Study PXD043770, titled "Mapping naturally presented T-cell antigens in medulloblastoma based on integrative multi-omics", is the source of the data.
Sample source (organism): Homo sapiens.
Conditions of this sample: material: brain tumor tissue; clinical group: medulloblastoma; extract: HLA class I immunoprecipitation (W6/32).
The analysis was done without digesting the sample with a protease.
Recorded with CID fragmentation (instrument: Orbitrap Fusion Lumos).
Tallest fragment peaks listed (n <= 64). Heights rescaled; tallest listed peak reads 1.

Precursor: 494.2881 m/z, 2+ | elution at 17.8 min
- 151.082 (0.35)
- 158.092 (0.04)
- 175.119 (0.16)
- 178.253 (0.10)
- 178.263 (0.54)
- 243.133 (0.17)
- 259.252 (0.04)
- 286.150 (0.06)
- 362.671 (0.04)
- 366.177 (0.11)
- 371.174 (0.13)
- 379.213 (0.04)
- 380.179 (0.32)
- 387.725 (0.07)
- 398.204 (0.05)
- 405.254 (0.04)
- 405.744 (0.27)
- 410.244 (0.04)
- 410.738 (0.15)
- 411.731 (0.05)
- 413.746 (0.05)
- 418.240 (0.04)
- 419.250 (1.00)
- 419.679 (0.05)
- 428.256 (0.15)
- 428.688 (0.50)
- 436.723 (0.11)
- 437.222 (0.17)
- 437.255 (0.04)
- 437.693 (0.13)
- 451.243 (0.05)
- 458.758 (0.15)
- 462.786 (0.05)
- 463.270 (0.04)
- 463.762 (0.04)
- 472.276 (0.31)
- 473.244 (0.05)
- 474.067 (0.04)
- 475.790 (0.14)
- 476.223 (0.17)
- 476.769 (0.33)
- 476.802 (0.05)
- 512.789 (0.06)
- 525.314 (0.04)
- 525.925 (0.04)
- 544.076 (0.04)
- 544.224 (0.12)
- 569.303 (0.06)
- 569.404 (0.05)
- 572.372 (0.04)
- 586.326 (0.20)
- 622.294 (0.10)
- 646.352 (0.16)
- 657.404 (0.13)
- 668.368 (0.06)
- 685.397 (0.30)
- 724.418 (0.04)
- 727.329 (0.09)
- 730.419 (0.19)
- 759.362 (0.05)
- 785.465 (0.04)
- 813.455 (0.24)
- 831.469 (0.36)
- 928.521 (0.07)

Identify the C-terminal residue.
R, that is, arginine.

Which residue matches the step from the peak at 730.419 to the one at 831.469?
Gap: 101.050 | Match: threonine (T) | Residue mass: 101.048

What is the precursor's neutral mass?
M = (m/z − 1.00728) × 2 = 986.562 Da.

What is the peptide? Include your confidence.
1) RTGSALVQR (high)

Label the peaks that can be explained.
* 158.09 = y1-NH3
* 175.12 = y1
* 286.15 = y2-NH3
* 473.24 = b5
* 569.30 = b6-NH3
* 586.33 = b6
* 657.40 = a7
* 668.37 = b7-NH3
* 685.40 = b7
* 730.42 = y7
* 785.47 = a8
* 813.46 = b8
* 831.47 = y8

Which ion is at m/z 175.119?
That's y1 at m/z 175.119, in other words the last residue (R), charge 1+.

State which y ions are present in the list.
y1, y7 and y8.

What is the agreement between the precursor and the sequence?
Calculated m/z: 494.2883; error: -0.5 ppm.

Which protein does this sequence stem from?
Protein PML (PML, P29590), residues 327 to 335.